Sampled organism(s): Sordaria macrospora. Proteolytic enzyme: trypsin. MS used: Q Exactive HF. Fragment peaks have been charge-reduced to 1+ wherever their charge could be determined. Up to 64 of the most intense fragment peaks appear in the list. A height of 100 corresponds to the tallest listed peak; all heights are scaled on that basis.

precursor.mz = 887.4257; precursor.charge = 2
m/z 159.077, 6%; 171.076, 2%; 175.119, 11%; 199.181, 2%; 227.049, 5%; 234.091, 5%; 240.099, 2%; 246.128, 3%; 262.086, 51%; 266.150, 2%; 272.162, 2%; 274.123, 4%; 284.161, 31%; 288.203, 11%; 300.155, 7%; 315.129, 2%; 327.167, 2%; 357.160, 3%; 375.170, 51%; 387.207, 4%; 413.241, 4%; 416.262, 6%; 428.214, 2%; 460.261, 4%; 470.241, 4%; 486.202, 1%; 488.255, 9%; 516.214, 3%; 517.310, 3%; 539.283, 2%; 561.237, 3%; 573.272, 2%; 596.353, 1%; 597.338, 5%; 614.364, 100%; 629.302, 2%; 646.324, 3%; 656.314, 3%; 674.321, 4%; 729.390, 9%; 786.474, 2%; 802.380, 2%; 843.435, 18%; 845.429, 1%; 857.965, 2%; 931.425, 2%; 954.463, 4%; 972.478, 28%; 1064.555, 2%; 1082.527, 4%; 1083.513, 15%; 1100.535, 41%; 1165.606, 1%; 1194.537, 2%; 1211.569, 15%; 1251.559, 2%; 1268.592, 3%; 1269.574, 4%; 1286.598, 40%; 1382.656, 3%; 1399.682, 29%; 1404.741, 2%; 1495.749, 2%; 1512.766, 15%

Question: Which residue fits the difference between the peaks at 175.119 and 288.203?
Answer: The peaks are 113.084 apart, matching leucine or isoleucine (L/I) with residue mass 113.084.

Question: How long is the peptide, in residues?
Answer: A total of 14 residues.

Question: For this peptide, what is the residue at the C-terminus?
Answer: Arginine, written R.

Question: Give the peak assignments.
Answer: {"y1 +R": 175.12, "y2 +L": 288.20, "y3 +Q": 416.26, "y4 +T": 517.31, "y5 +P": 614.36, "y6 +D": 729.39, "y7 +N": 843.44, "y8 +E": 972.48, "y9 +Q": 1100.54, "y10 +E(+57.02)": 1286.60, "y11 +L": 1399.68, "y12 +L": 1512.77, "b2 +TC(+57.02)": 262.09, "b3 +L": 375.17, "b4 +L": 488.26, "b5 +E(+57.02)": 674.32, "b6 +Q": 802.38, "b7 +E": 931.43, "y5-H2O": 596.35, "y5-NH3": 597.34, "y8-H2O": 954.46, "y9-H2O": 1082.53, "y9-NH3": 1083.51, "y10-H2O": 1268.59, "y10-NH3": 1269.57, "y11-NH3": 1382.66, "y12-NH3": 1495.75, "b3-H2O": 357.16, "b4-H2O": 470.24, "b5-H2O": 656.31, "a2": 234.09, "a4": 460.26, "a5": 646.32, "int. C(+57.02)L-CO": 246.13, "int. LE(+57.02)-CO": 272.16, "int. C(+57.02)L": 274.12, "int. LE(+57.02)": 300.16, "int. E(+57.02)Q": 315.13, "int. PTQ": 327.17, "int. C(+57.02)LL": 387.21, "int. LLE(+57.02)": 413.24, "int. LE(+57.02)Q": 428.21, "int. C(+57.02)LLE(+57.02)": 573.27}

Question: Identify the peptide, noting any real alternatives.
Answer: {"TC(+57.02)LLE(+57.02)QENDPTQLR": 0.90}

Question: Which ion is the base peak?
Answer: The signal at m/z 614.364 is annotated y5: the last 5 residues (PTQLR), charge 1+.

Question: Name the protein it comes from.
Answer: Biotin carboxylase (SMACR_09567, A0A8S8ZG96), residues 683 to 696.

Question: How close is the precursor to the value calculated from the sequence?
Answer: That is an error of +0.3 ppm, since the calculated m/z is 887.4254.